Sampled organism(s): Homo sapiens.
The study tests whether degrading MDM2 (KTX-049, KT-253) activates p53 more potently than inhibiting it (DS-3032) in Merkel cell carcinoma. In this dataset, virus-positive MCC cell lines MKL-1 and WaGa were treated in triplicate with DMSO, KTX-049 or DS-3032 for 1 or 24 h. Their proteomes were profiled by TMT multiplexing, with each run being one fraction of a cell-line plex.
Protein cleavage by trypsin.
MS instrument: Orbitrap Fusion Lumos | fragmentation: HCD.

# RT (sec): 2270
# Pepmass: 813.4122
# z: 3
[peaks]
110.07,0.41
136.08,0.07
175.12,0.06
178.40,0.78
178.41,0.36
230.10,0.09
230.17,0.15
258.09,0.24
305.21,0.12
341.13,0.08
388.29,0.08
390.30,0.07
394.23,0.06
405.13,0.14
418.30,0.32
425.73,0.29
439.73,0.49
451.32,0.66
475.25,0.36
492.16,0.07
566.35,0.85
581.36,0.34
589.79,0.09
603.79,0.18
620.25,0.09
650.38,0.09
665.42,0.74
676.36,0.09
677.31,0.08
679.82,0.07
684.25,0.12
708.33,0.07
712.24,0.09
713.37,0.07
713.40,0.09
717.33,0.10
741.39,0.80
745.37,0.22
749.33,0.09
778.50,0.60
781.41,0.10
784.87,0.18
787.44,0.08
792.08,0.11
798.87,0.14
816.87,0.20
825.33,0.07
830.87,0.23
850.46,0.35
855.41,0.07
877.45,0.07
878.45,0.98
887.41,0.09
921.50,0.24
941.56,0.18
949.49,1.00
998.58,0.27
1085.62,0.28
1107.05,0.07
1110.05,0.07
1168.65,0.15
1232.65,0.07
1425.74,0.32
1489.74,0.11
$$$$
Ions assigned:
* 451.32 = y1 +K(+304.21)
* 566.35 = y2 +D
* 665.42 = y3 +V
* 778.50 = y4 +L
* 941.56 = y5 +Y
* 998.58 = y6 +G
* 1085.62 = y7 +S
* 1232.65 = y8 +M(+15.99)
* 1489.74 = y10 +PC(+57.02)
* 745.37 = y10^2
* 418.30 = b1 +(+304.21)-L
* 581.36 = b2 +Y
* 741.39 = b3 +C(+57.02)
* 878.45 = b4 +H
* 439.73 = b4^2
* 949.49 = b5 +A
* 475.25 = b5^2
* 603.79 = b7^2 +PC(+57.02)
* 677.31 = b8^2 +M(+15.99)
* 749.33 = b10^2 +SG
* 830.87 = b11^2 +Y
* 887.41 = b12^2 +L
* 1168.65 = y8-CH4SO
* 1425.74 = y10-CH4SO
* 713.37 = y10-CH4SO^2
* 390.30 = a1
* 713.40 = a3
* 850.46 = a4
* 921.50 = a5
* 792.08 = prec-CH4SO^3
* 230.10 = int. PC(+57.02)-CO
* 258.09 = int. PC(+57.02)
* 405.13 = int. PC(+57.02)M(+15.99)
* 492.16 = int. PC(+57.02)M(+15.99)S
* 712.24 = int. PC(+57.02)M(+15.99)SGY
* 110.07 = imm H
* 136.08 = imm Y
* 305.21 = whole tag
Proposed sequence: (+304.21)-LYC(+57.02)HAPC(+57.02)M(+15.99)SGYLVDK(+304.21) (0.99)
Mods: a TMTpro tag on the N-terminus, carbamidomethylation on C3, carbamidomethylation on C7, oxidation on M8 and a TMTpro tag on K15 | Chemical formula: C95[13C]14H170N22[15N]4O30S3 | Intensity explained: 76% | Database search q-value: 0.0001 | From protein: Leukocyte receptor cluster member 8 (LENG8, Q96PV6) | Protein's organism: Homo sapiens